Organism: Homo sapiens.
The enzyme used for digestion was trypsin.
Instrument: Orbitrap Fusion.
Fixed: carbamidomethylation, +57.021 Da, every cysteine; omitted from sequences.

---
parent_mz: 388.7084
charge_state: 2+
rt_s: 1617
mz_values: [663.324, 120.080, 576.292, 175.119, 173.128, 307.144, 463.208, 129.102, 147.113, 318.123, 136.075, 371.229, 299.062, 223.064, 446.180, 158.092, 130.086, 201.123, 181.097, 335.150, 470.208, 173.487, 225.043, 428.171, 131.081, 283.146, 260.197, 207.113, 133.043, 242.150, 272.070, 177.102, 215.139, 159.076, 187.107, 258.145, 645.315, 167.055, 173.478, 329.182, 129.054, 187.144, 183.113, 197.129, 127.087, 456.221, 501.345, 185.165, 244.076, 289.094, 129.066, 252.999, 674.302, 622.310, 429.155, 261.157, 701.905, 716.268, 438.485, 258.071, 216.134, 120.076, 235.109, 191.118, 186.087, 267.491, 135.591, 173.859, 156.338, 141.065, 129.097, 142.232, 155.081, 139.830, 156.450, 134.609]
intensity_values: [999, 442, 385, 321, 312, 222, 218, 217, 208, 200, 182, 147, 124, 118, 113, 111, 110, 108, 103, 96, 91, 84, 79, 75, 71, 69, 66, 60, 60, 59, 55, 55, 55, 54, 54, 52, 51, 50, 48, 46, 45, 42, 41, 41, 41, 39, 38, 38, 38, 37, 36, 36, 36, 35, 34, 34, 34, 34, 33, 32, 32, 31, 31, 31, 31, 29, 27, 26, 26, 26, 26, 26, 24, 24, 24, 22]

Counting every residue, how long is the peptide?
It has 7 residues.

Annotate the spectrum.
y1 at 175.119 | y5 at 576.292 | y6 at 663.324 | b2 at 201.123 | b3 at 258.145 | b4 at 371.229 | y1-NH3 at 158.092 | y6-H2O at 645.315 | b2-H2O at 183.113 | a2 at 173.128 | immonium C(cam) at 133.043

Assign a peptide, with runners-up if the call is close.
LSGLCAR - 90%; or LSGLACR - 5%
These differ by one swap of neighbours.

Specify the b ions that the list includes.
b2, b3 and b4.